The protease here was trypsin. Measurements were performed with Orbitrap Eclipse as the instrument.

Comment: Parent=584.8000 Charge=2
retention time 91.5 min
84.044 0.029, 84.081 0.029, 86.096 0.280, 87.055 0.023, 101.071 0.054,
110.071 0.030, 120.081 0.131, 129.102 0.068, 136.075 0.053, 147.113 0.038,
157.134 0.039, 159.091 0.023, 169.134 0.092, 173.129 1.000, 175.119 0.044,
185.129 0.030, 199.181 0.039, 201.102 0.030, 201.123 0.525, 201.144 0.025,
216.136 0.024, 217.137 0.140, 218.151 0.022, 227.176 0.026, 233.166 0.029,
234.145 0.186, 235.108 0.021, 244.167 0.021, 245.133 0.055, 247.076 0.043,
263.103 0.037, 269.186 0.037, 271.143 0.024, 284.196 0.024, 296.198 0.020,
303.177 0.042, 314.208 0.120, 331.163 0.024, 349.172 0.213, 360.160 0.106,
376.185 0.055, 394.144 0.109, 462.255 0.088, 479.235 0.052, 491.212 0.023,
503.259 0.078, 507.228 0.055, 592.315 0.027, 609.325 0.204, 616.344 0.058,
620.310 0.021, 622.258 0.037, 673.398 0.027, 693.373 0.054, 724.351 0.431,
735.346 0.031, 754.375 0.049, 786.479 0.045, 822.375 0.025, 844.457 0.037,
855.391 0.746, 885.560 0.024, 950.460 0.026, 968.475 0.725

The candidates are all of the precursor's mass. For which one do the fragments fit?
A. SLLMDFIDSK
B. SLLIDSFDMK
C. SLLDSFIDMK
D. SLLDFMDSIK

The answer is A. Matches (b and y ions) = 10 for A, 5 for B, 5 for C and 7 for D.

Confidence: very strong, 99%
Interpreted peaks: imm. K-NH3 84.081; imm. L/I 86.096; imm. F 120.081; y1-H2O 129.102; y1 147.113; a2 173.129; LL-CO internal 199.181; b2 201.123; y2-H2O 216.136; LM-CO internal 217.137; LL internal 227.176; y2 234.145; DF-CO internal 235.108; LM internal 245.133; MD internal 247.076; DF internal 263.103; b3-H2O 296.198; b3 314.208; y3-H2O 331.163; y3 349.172; LMD internal 360.160; DFI internal 376.185; MDF internal 394.144; y4 462.255; DFID internal 491.212; LMDF internal 507.228; y5 609.325; y6 724.351; y7 855.391; y8-H2O 950.460; y8 968.475
Another precursor seems to contribute: AAQPPPFSLDLLAEQR [z=3] - y1 175.119; b3 271.143; y2 303.177; y4 503.259; y5 616.344; y7 844.457